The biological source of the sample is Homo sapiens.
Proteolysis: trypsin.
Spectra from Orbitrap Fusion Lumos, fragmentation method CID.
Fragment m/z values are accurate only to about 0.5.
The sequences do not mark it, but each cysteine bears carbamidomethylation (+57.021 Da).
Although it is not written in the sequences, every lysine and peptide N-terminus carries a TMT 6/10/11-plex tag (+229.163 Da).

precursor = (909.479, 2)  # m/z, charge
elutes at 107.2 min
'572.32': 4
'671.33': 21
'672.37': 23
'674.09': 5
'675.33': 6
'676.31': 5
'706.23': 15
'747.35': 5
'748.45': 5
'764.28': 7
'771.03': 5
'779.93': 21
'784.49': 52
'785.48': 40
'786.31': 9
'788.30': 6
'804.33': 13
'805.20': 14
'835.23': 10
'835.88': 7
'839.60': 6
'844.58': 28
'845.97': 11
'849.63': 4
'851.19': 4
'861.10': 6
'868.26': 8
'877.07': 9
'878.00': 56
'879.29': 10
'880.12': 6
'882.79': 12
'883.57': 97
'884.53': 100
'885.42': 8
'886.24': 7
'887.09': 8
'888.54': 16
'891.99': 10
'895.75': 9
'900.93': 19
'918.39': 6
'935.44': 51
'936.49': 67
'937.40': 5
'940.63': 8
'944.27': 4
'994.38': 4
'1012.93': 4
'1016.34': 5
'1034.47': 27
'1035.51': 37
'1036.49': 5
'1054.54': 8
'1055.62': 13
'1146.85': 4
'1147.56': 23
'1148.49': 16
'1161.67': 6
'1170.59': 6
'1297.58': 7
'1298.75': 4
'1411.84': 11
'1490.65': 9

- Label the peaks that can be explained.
  y6 764.28, y8 935.44, y9 1034.47, y10 1147.56, b3 572.32, b4 671.33, b5 784.49, b6 883.57, b7 940.63, b8 1054.54, b10 1297.58, y6-17 747.35, y8-17 918.39, y10+i 1148.49, b10+i 1298.75

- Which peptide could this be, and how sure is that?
  VNEVIVGNDQLM(ox)EI (99%)